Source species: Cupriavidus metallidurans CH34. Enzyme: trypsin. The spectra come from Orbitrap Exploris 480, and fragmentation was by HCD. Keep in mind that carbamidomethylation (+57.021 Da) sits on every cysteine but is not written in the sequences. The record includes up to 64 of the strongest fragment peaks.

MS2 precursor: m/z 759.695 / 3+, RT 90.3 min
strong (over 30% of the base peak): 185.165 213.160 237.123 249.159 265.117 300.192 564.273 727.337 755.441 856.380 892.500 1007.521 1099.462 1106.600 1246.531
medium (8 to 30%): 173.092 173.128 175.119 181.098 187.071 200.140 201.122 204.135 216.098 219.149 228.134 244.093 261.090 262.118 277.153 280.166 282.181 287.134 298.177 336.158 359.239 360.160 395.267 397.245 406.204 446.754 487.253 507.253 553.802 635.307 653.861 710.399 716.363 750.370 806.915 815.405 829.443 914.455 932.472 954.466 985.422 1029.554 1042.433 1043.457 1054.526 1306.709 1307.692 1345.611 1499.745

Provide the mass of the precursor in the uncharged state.
Applying (m/z − 1.00728) × 3 yields 2276.063 Da.

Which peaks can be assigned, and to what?
| m/z | ion |
|---|---|
| 175.119 | y1 |
| 216.098 | int(GTG) |
| 244.093 | int(GGE) |
| 249.159 | a2 |
| 262.118 | int(FGG) |
| 277.153 | b2 |
| 280.166 | int(PTV-H2O) |
| 298.177 | int(PTV) |
| 397.245 | int(PTVV) |
| 406.204 | y4 |
| 507.253 | y5 |
| 564.273 | y6 |
| 635.307 | b6 |
| 727.337 | y7 |
| 856.380 | y8 |
| 914.455 | b9-H2O |
| 932.472 | b9 |
| 985.422 | y9 |
| 1042.433 | y10 |
| 1099.462 | y11 |
| 1246.531 | y12 |
| 1345.611 | y13 |

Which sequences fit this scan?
{"YIAEGTPTVVFGGEEYGTGSSR": "very strong, 99%"}
Probably co-isolated: VLSIVDHPALDAIR, charge 2, m/z 759.93; its peaks: b2 213.160, b3 300.192, y3 359.239, y7 755.441, y8 892.500, y9 1007.521, y10 1106.600, y12 1306.709